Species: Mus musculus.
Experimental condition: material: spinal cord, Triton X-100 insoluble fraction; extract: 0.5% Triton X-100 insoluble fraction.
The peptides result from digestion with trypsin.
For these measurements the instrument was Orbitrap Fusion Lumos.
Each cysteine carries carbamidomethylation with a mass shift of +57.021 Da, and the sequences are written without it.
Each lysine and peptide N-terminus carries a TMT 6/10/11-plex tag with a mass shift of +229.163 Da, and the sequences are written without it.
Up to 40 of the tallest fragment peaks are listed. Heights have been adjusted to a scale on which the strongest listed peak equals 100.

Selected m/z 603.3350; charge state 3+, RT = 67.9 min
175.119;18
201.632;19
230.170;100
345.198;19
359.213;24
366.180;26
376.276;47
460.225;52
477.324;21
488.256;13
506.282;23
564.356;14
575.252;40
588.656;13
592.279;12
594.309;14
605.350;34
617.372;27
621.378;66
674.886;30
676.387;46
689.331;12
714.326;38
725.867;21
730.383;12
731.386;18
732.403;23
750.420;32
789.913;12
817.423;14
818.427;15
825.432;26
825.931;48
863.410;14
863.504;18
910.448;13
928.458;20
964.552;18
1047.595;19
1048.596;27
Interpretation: DDDRITLEGSTK
Confidence: 99%
Other possibilities: nothing close
Monoisotopic mass: 1806.9729 Da
Precursor error: +5.7 ppm
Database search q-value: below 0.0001
Protein: Sodium channel regulatory subunit beta-4 (Scn4b, Q7M729)
Peak assignments:
- cleaved tag, 230.17
- b(1), 345.20
- b(4)^2, 366.18
- y(1), 376.28
- b(2), 460.23
- y(2), 477.32
- y(3), 564.36
- b(3), 575.25
- b(8)^2, 594.31
- y(9)^2, 617.37
- y(4), 621.38
- y(10)^2, 674.89
- b(4)-NH3, 714.33
- y(11)^2, 732.40
- y(5), 750.42
- y(6), 863.50
- b(6)-NH3, 928.46
- y(7), 964.55